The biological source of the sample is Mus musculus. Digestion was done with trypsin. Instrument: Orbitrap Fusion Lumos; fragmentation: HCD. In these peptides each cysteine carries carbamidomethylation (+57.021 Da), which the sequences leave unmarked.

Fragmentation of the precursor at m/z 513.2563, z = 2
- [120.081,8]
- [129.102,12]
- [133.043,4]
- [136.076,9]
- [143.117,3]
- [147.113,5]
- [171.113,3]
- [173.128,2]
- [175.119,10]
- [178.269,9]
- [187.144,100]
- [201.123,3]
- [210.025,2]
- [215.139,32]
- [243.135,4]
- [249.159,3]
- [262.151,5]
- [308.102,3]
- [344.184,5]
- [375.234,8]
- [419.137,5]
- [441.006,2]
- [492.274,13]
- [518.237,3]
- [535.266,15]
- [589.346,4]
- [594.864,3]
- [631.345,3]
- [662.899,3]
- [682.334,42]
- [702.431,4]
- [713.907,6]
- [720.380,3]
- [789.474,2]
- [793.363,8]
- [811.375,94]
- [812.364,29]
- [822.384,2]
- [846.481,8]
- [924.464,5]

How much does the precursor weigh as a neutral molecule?
It is 1024.498 Da, since (m/z − 1.00728) × 2 gives that value.

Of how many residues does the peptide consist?
Residue count: 8.

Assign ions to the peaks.
120.081 -> imm. F | 133.043 -> imm. C(cam) | 173.128 -> int LS-28 | 175.119 -> y1 | 187.144 -> a2 | 201.123 -> int LS | 215.139 -> b2 | 243.135 -> int LE | 262.151 -> y2 | 344.184 -> b3 | 375.234 -> y3 | 518.237 -> y4-17 | 535.266 -> y4 | 682.334 -> y5 | 793.363 -> y6-18 | 811.375 -> y6 | 924.464 -> y7

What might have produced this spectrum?
TLEFCLSR
Estimated probability: 0.99

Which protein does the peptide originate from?
La-related protein 4B (Larp4b, Q6A0A2), residues 165 to 172.

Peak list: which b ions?
b2 and b3.

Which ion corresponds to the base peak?
The peak at m/z 187.144 is the ion a2, which here means the first 2 residues (TL), charge 1+, minus CO.

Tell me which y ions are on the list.
y1, y2, y3, y4, y5, y6 and y7.